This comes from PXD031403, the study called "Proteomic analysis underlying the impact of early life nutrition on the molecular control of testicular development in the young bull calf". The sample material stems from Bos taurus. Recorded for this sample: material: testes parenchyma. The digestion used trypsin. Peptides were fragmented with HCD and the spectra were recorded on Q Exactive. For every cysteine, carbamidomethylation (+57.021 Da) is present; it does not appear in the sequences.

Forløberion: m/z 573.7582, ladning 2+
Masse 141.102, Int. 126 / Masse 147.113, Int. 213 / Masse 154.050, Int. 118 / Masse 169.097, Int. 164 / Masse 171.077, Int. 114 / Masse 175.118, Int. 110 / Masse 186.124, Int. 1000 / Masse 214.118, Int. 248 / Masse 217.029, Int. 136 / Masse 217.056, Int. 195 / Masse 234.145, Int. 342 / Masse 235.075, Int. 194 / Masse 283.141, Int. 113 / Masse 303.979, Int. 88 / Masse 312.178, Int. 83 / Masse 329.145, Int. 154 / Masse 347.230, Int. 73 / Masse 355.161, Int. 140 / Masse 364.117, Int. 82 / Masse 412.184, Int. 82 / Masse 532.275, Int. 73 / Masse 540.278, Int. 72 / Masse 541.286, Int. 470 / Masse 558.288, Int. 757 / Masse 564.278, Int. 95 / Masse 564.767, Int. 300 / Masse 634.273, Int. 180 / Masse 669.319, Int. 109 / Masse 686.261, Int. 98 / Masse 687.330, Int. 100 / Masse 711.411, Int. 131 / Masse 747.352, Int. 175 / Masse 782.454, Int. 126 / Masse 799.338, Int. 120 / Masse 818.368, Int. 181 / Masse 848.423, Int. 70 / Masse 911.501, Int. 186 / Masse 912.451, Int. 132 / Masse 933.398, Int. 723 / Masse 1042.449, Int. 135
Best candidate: NVDMEPGQEK
Match confidence: confident, 99%
Close rivals: none
Molecular formula: C46H75N13O19S; Calculated monoisotopic mass: 1145.5023 Da; Precursor mass error: -0.4 ppm; Share of listed intensity explained: 47%; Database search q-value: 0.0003; Organism: Bos taurus; Observed mass: 1145.502 Da
Fragment annotation: y1 147.113, y5 558.288, y6 687.330, y7 818.368, y8 933.398, b2 214.118, b3 329.145, y5-H2O 540.278, y6-H2O 669.319, a2 186.124, internal PGQ 283.141, internal EPGQ 412.184